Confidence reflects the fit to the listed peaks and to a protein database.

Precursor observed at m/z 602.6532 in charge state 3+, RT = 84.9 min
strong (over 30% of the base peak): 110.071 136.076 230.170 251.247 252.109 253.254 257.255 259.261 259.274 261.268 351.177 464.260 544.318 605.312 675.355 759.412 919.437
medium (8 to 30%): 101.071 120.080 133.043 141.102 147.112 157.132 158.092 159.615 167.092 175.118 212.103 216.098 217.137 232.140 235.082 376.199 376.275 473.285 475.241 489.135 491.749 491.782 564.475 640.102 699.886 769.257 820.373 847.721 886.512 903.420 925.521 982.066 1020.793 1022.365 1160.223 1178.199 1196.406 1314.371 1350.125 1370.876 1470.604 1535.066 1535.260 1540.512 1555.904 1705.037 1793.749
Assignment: NHVLPNVIC[Carbamidomethyl]SQAIQGR
Probability: 99%
Modified residues: carbamidomethylation on C9
Molecular formula: C76H128N26O23S
Calculated mass: 1804.9366 Da
Explained intensity: 28%
Cleavages seen: 10 of 15
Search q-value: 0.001
From protein: Transforming growth factor-beta-induced protein (MGAL_10B071309, A0A8B6C1U1)
Protein's organism: Mytilus galloprovincialis
Assigned peaks: 101.071 [Imm-Q]; 110.071 [Imm-H]; 133.043 [Imm-C(cam)]; 158.092 [y1-NH3]; 175.118 [y1]; 232.140 [y2]; 235.082 [b2-NH3]; 252.109 [b2]; 351.177 [b3]; 464.260 [b4]; 473.285 [y4]; 544.318 [y5]; 675.355 [b6]; 759.412 [y7]; 919.437 [y8]

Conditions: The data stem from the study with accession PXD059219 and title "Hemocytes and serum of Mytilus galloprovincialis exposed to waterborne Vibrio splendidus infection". Species: Mytilus galloprovincialis. Recorded for this sample: run type: fraction series; material: hemocytes; tmt mix: 5 control and 5 Vibrio splendidus infected pools; fraction: high pH fraction 3. The proteins had been digested by trypsin. The peptides were measured on LTQ Orbitrap Elite.